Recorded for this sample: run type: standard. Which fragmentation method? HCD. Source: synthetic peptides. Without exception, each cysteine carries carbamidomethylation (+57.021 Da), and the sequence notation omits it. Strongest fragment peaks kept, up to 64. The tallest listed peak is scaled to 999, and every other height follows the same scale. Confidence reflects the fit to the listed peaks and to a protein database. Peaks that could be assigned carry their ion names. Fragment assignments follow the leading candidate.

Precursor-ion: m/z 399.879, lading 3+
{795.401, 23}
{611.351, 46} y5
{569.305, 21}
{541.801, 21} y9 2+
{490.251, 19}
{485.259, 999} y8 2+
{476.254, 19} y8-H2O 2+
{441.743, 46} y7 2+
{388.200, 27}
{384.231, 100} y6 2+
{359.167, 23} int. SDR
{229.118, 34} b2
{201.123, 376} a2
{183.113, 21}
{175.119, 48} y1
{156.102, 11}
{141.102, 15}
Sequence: DLSDRPLPER
How sure: 99%
Matched intensity: 93%; Cleavages seen: 6 of 9; Measured neutral mass: 1196.615 Da